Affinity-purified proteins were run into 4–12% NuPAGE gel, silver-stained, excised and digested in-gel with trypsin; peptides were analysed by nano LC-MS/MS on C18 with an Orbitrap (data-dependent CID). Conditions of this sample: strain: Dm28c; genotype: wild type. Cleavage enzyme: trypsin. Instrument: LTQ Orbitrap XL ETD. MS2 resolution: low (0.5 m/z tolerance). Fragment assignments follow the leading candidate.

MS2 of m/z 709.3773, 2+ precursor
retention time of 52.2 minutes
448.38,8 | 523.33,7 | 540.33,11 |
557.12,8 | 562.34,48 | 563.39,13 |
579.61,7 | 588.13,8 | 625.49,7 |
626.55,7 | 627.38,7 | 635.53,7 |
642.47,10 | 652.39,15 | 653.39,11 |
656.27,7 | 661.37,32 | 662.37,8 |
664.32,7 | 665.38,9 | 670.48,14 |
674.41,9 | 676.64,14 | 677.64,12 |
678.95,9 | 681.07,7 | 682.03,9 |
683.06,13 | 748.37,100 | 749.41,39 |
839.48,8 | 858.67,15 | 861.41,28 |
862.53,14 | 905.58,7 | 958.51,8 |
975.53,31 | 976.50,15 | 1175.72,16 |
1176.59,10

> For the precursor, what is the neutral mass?
1416.740 Da, which is the difference m/z − 1.00728 multiplied by 2.

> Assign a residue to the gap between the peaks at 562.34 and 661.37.
gap=99.03; residue=valine (V); residue mass=99.07

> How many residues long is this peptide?
The peptide has 12 residues.

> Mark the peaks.
448.38 y3 +C[Carbamidomethyl]IR, 562.34 y4 +N, 661.37 y5 +V, 748.37 y6 +S, 861.41 y7 +L, 975.53 y8 +N, 1175.72 y10 +SL, 557.12 b5, 670.48 b6 +L, 958.51 y8-NH3, 540.33 b5-NH3, 652.39 b6-H2O, 839.48 b8-NH3, 563.39 y4 iso1, 662.37 y5 iso1, 749.41 y6 iso1, 862.53 y7 iso1, 976.50 y8 iso1, 1176.59 y10 iso1

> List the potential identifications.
{"LESLNLSVNC[Carbamidomethyl]IR": "99%"}

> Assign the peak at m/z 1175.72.
At m/z 1175.72 the ion is y10, which denotes the last 10 residues (SLNLSVNCIR), charge 1+.

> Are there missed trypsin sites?
No missed cleavages.

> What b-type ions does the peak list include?
b5 and b6.